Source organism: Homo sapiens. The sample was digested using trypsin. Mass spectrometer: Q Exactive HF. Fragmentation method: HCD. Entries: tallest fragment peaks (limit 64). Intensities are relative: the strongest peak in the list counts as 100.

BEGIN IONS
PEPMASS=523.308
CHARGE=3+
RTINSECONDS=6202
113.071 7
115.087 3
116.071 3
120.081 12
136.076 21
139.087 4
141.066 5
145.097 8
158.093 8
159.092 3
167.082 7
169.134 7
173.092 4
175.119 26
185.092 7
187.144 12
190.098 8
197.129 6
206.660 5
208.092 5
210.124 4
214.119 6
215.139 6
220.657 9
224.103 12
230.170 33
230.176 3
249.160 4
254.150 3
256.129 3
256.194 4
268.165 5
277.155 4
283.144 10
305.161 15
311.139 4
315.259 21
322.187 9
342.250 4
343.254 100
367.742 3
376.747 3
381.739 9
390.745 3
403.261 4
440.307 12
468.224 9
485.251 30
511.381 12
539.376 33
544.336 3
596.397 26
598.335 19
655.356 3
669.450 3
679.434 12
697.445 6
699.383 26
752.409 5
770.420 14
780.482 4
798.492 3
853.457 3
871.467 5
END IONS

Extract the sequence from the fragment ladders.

The precursor ion (m/z 523.308, charge 3+) has a neutral mass of 1566.902 Da.

y fragments, read from the C-terminus, starting with one water and one proton (19.018):
y1 175.119: +156.101 = R
y2 322.187: +147.068 = F
y3 485.251: +163.064 = Y
y4 598.335: +113.084 = L/I
y5 699.383: +101.048 = T
y6 770.420: +71.037 = A
y7 871.467: +101.047 = T
Subtract the last y ion from the whole peptide (MH+): 696.44 = a stretch of undetermined residues

From a start of one proton (1.007), the b ions read from the N-terminal end:
b1 343.254: +342.247 = L/I with the terminal +229.16
b2 440.307: +97.053 = P
b3 539.376: +99.069 = V
b4 596.397: +57.021 = G
b5 697.445: +101.048 = T
b6 798.492: +101.047 = T

We match the spectrum to [TMT6plex]-LPVGTTATLYFR, calculated mass 1566.897 Da. These steps cannot tell L from I.

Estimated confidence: 0.99
Peak assignments:
- 175.119: y_1
- 322.187: y_2
- 485.251: y_3
- 598.335: y_4
- 699.383: y_5
- 770.420: y_6
- 871.467: y_7
- 343.254: b_1
- 440.307: b_2
- 539.376: b_3
- 596.397: b_4
- 697.445: b_5
- 798.492: b_6
- 158.093: y_1-NH3
- 305.161: y_2-NH3
- 468.224: y_3-NH3
- 752.409: y_6-H2O
- 853.457: y_7-H2O
- 679.434: b_5-H2O
- 780.482: b_6-H2O
- 315.259: a_1
- 511.381: a_3
- 669.450: a_5
- 145.097: int TA-CO
- 169.134: int PV-CO
- 173.092: int TA
- 187.144: int TL-CO
- 197.129: int PV
- 215.139: int TL
- 249.160: int LY-CO
- 254.150: int PVG
- 277.155: int LY
- 283.144: int YF-CO
- 311.139: int YF
- 120.081: imm F
- 136.076: imm Y
- 230.170: intact tag